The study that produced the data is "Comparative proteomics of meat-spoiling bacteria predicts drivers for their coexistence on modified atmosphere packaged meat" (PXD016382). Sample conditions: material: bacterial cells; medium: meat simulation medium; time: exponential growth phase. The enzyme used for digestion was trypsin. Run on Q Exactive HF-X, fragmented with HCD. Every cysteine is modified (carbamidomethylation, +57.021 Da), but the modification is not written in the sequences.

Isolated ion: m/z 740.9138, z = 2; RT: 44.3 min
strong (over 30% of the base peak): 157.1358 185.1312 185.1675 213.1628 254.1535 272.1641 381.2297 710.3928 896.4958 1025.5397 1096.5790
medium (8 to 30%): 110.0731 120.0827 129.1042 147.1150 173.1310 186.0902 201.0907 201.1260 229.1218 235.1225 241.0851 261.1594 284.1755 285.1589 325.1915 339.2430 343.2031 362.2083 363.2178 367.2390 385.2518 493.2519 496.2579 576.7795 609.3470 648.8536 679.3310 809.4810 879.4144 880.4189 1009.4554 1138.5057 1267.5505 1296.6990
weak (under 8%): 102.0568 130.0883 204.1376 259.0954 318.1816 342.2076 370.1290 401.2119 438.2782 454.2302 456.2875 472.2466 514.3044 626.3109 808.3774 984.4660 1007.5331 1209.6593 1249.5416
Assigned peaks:
- 147.12: y1 +K
- 284.18: y2 +H
- 381.23: y3 +P
- 496.26: y4 +D
- 609.35: y5 +I
- 710.39: y6 +T
- 896.50: y8 +SV
- 1025.54: y9 +E
- 1096.58: y10 +A
- 1209.66: y11 +L
- 1296.70: y12 +S
- 648.85: y12++
- 185.13: b2 +AI
- 272.16: b3 +S
- 385.25: b4 +L
- 456.29: b5 +A
- 129.10: y1-H2O
- 130.09: y1-NH3
- 363.22: y3-H2O
- 1007.53: y9-H2O
- 254.15: b3-H2O
- 367.24: b4-H2O
- 438.28: b5-H2O
- 157.14: a2
- 173.13: int(IS-CO)
- 201.09: int(AE)
- 201.13: int(IS)
- 229.12: int(ID)
- 235.12: int(PH)
- 401.21: int(SLAE)
- 102.06: immonium E
- 110.07: immonium H
Possible identities: {"AISLAESVTIDPHK": "99%"}
PTMs: none | Calculated mass: 1479.7933 Da | Error: +13.3 ppm | Cleavages seen: 11 of 13 | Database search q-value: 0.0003 | Protein: Tyrosine decarboxylase (tdc, A0AAW8R8H0) | Protein's organism: Carnobacterium divergens | Neutral mass: 1479.813 Da
Probable second peptide in the scan: LVEEEAEWMTNK (2+, m/z 739.85): b2 213.16, y2 261.16, b3 342.21, y3 362.21, y4 493.25, y5 679.33, y6 808.38, y7 879.41